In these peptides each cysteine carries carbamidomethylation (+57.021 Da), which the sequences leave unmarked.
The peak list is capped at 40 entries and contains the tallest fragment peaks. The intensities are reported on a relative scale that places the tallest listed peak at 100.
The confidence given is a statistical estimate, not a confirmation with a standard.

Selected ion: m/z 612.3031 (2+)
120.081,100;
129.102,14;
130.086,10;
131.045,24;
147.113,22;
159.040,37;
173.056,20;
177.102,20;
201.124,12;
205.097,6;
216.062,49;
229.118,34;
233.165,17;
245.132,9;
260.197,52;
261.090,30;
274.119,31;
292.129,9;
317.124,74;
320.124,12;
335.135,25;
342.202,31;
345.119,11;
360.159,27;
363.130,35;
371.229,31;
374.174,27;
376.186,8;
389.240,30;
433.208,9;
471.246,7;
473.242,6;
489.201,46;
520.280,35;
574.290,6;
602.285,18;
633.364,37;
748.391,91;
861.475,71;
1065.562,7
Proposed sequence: [Carbamyl]-DGFIDLMELK
Match confidence: very high, 99%
Other possibilities: nothing close
Modifications: carbamylation on the N-terminus
Precursor mass error: +1.0 ppm
Bond coverage: 9 of 9
Neutral mass: 1222.592 Da
What each peak is:
| m/z | ion |
|---|---|
| 147.113 | y1 |
| 260.197 | y2 |
| 389.240 | y3 |
| 520.280 | y4 |
| 633.364 | y5 |
| 748.391 | y6 |
| 861.475 | y7 |
| 1065.562 | y9 |
| 159.040 | b1 |
| 216.062 | b2 |
| 363.130 | b3 |
| 129.102 | y1-H2O |
| 130.086 | y1-NH3 |
| 371.229 | y3-H2O |
| 345.119 | b3-H2O |
| 131.045 | a1 |
| 335.135 | a3 |
| 177.102 | int(GF-CO) |
| 201.124 | int(ID-CO) |
| 205.097 | int(GF) |
| 229.118 | int(ID) |
| 245.132 | int(LM) |
| 261.090 | int(ME) |
| 342.202 | int(IDL) |
| 360.159 | int(DLM) |
| 374.174 | int(LME) |
| 376.186 | int(FID) |
| 433.208 | int(GFID) |
| 473.242 | int(IDLM) |
| 489.201 | int(DLME) |
| 120.081 | F immonium |

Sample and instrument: The sample was obtained from Homo sapiens. Experimental condition: clinical group: histologically normal; time: adult; material: monocytes; extract: basic reversed-phase peptide fractionation; method: basic reversed-phase fractionation, LTQ Orbitrap Elite; fraction: 13. The enzyme used for digestion was trypsin. Fragmented using HCD.